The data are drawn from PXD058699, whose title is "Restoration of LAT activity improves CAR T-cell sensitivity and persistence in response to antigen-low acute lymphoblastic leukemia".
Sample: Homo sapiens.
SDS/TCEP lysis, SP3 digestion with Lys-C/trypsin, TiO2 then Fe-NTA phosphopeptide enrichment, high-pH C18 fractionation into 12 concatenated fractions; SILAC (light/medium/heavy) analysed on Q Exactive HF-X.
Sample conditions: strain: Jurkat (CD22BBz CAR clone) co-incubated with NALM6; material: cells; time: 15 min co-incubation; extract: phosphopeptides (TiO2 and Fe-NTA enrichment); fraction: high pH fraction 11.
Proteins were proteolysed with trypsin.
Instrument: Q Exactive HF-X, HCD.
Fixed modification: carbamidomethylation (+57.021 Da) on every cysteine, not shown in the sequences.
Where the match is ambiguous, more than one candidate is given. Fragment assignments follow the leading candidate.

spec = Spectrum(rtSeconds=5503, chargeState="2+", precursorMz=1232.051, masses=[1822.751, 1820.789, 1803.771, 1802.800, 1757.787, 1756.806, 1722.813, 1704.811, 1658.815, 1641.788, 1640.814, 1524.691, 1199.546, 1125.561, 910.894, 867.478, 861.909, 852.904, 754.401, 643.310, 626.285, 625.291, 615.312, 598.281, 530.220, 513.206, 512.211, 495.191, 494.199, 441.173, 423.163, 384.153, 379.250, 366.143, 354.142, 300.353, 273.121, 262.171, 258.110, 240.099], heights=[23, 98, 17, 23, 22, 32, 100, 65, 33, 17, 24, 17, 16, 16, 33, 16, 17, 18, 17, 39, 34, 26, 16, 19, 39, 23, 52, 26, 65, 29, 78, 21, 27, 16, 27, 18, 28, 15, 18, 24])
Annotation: 379.250 y3 | 754.401 y6 | 867.478 y7 | 1125.561 y9 | 1820.789 y15 | 910.894 y15++ | 258.110 b2 | 530.220 b5 | 643.310 b6 | 262.171 y2-H2O | 1524.691 y13-H3PO4 | 1722.813 y15-H3PO4 | 1802.800 y15-H2O | 1803.771 y15-NH3 | 861.909 y15-H3PO4++ | 240.099 b2-H2O | 354.142 b3-H2O | 441.173 b4-H2O | 512.211 b5-H2O | 625.291 b6-H2O | 626.285 b6-NH3 | 615.312 a6 | 273.121 int NSA
Peptide matches:
#1 EQNSALPTSS[Phospho]QDEELM[Oxidation]EVVEK[Label:2H(4)] 55%
#2 EQNSALPTS[Phospho]SQDEELM[Oxidation]EVVEK[Label:2H(4)] 35%
Protein match: Serine/arginine repetitive matrix protein 2 (SRRM2, Q9UQ35)
Residues: 1224-1244
Organism: Homo sapiens
Precursor neutral mass: 2462.087 Da